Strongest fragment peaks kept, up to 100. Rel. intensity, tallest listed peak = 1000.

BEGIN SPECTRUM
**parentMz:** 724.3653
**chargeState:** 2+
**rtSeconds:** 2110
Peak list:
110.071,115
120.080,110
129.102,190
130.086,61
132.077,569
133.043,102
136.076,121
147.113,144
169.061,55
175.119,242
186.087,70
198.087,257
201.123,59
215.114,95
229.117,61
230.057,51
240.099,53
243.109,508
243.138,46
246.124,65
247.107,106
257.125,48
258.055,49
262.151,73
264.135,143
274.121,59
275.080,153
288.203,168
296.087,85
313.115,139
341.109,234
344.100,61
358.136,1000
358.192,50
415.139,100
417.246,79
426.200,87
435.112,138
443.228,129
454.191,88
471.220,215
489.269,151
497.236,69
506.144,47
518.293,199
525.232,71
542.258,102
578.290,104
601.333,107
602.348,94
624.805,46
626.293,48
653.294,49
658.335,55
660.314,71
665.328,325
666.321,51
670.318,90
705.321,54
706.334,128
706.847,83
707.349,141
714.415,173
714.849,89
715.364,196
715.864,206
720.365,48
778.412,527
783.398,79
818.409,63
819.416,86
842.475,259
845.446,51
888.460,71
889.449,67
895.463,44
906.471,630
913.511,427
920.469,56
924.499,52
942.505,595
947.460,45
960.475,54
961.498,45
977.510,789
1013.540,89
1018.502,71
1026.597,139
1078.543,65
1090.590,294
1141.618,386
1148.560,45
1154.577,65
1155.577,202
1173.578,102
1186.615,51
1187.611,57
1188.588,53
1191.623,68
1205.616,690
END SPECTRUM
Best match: [Carbamidomethyl]-GQDLAQLM[Oxidation]TEIR
Estimated probability: 0.55
Fragment annotation: 175.119: y1, 201.123: int DL-28, 215.114: a2, 229.117: int DL, 243.109: b2, 288.203: y2, 341.109: b3-17, 358.136: b3, 417.246: y3, 443.228: a4, 454.191: b4-17, 471.220: b4, 518.293: y4, 525.232: b5-17, 542.258: b5, 601.333: y5-64, 653.294: b6-17, 658.335: y11-18(2+), 665.328: y5, 670.318: b6, 714.415: y6-64, 715.364: prec-18(2+), 715.864: prec-18(2+)+i, 778.412: y6, 783.398: b7, 842.475: y7-64, 888.460: y7-18, 889.449: y7-17, 906.471: y7, 913.511: y8-64, 960.475: y8-17, 977.510: y8, 1026.597: y9-64, 1090.590: y9, 1141.618: y10-64, 1187.611: y10-18, 1188.588: y10-17, 1205.616: y10

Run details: The sample originates from Scophthalmus maximus. The sample: material: liver lipid droplets; time: 48 hours post-injection; treatment: PBS injection (control). Protein digestion was performed with trypsin. The measurements used Q Exactive HF as the mass spectrometer and HCD for fragmentation.